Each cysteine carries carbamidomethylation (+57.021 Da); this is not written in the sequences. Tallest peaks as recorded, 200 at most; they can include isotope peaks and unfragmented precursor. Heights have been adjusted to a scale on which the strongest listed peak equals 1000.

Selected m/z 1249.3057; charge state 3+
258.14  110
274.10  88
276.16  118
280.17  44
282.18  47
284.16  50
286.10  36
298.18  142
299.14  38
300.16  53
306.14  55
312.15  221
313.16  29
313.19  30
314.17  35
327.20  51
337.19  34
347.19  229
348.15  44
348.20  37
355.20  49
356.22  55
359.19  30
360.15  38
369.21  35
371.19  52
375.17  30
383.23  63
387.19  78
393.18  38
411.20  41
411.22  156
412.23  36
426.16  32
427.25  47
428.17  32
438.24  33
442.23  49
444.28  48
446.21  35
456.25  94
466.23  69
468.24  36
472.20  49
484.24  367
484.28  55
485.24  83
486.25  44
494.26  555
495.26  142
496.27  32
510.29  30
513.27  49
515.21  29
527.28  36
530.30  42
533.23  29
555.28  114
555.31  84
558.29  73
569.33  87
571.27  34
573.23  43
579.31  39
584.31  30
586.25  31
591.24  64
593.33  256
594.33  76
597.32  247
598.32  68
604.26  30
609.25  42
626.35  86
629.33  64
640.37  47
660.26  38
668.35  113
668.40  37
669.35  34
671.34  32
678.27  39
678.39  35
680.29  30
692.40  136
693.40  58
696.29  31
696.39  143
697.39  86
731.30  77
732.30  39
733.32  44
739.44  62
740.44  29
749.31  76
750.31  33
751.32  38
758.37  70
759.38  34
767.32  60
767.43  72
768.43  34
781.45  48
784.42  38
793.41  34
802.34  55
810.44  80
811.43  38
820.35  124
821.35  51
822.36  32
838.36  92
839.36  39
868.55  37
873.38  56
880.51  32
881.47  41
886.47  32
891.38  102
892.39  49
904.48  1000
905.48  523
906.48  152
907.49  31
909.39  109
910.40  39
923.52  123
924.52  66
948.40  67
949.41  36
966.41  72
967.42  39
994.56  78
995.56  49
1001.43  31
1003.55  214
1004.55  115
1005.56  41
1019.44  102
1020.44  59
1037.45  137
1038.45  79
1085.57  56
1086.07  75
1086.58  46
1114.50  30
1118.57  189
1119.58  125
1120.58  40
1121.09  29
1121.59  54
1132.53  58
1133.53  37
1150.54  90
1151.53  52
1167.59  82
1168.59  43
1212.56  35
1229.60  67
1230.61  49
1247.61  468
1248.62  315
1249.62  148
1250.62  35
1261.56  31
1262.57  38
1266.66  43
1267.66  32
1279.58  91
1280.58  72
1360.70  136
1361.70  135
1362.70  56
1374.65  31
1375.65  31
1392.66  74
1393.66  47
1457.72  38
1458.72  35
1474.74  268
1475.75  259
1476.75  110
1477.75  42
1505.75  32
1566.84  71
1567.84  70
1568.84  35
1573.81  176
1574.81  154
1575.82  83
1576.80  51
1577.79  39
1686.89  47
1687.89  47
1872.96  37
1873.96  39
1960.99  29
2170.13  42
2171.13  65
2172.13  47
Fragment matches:
mz,ion
276.16,y(2) +EK
347.19,y(3) +A
494.26,y(4) +F
593.33,y(5) +V
692.40,y(6) +V
904.48,y(8) +PD
1003.55,y(9) +V
1118.57,y(10) +D
1247.61,y(11) +E
1360.70,y(12) +I
1474.74,y(13) +N
1573.81,y(14) +V
1686.89,y(15) +I
1872.96,y(17) +GE
2170.13,y(20) +PLS
1085.57,y(20)++
306.14,b(3) +SAF
393.18,b(4) +S
609.25,b(6) +SE
696.29,b(7) +S
767.32,b(8) +A
838.36,b(9) +A
909.39,b(10) +A
966.41,b(11) +G
1037.45,b(12) +A
1150.54,b(13) +I
1279.58,b(14) +E
1392.66,b(15) +I
1505.75,b(16) +I
258.14,y(2)-H2O
886.47,y(8)-H2O
1229.60,y(11)-H2O
1457.72,y(13)-NH3
375.17,b(4)-H2O
591.24,b(6)-H2O
678.27,b(7)-H2O
749.31,b(8)-H2O
820.35,b(9)-H2O
891.38,b(10)-H2O
948.40,b(11)-H2O
1019.44,b(12)-H2O
1132.53,b(13)-H2O
1261.56,b(14)-H2O
1374.65,b(15)-H2O
1477.75,a(16)
274.10,int SGE
280.17,int PLS-H2O
282.18,int IAP
298.18,int PLS
300.16,int GEI
312.15,int DVP
313.19,int AGAI
314.17,int AIE
327.20,int IVN
348.15,int FAE
355.20,int PLSG
356.22,int IEI
369.21,int APLS
371.19,int GAIE
387.19,int LSGE
411.22,int VPDV
427.25,int AIEI
456.25,int EIVN
472.20,int NIED
484.24,int PLSGE
558.29,int PDVVF
597.32,int PLSGEI
629.33,int PDVVFA
313.16,int DVP 13C
348.20,y(3) 13C
412.23,int VPDV 13C
485.24,int PLSGE 13C
495.26,y(4) 13C
496.27,y(4) 13C2
594.33,y(5) 13C
598.32,int PLSGEI 13C
693.40,y(6) 13C
750.31,b(8)-H2O 13C
821.35,b(9)-H2O 13C
822.36,b(9)-H2O 13C2
839.36,b(9) 13C
892.39,b(10)-H2O 13C
905.48,y(8) 13C
906.48,y(8) 13C2
907.49,y(8) 13C3
910.40,b(10) 13C
949.41,b(11)-H2O 13C
967.42,b(11) 13C
1004.55,y(9) 13C
1005.56,y(9) 13C2
1020.44,b(12)-H2O 13C
1038.45,b(12) 13C
1086.07,y(20)++ 13C
1086.58,y(20)++ 13C2
1119.58,y(10) 13C
1120.58,y(10) 13C2
1121.59,y(10) 13C3
1133.53,b(13)-H2O 13C
1151.53,b(13) 13C
1230.61,y(11)-H2O 13C
1248.62,y(11) 13C
1249.62,y(11) 13C2
1250.62,y(11) 13C3
1262.57,b(14)-H2O 13C
1280.58,b(14) 13C
1361.70,y(12) 13C
1362.70,y(12) 13C2
1375.65,b(15)-H2O 13C
1393.66,b(15) 13C
1458.72,y(13)-NH3 13C
1475.75,y(13) 13C
1476.75,y(13) 13C2
1574.81,y(14) 13C
1575.82,y(14) 13C2
1687.89,y(15) 13C
1873.96,y(17) 13C
2171.13,y(20) 13C
2172.13,y(20) 13C2
Top candidate: SAFSSESAAAGAIEIIAPLSGEIVNIEDVPDVVFAEK
ID confidence: 99%
Close rivals: nothing close
Formula: C167H265N39O58
Theoretical neutral mass: 3744.8986 Da
Precursor error: -0.9 ppm
Share of listed intensity explained: 75%
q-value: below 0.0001
Source protein: PTS system glucose-specific EIIA component (crr, B6EJR2)
Residues: 9-45
Protein's organism: Aliivibrio salmonicida
Neutral mass: 3744.895 Da
Order not shown by the fragments: S1-F3, S5-E6, P18-S20, G21-E22, P30-D31, E36-K37

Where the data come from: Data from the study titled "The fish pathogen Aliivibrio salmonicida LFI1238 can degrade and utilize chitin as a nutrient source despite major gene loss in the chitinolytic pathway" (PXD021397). Sample from Aliivibrio salmonicida LFI1238. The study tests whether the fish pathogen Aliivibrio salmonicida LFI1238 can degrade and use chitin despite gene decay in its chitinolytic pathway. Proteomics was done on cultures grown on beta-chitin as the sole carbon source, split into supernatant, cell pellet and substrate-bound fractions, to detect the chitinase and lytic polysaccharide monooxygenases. Recorded for this sample: strain: LFI1238; medium: minimal medium with 1% beta-chitin as sole carbon source; time: mid-exponential phase. Protease: trypsin. MS/MS on Q Exactive, fragmentation by HCD.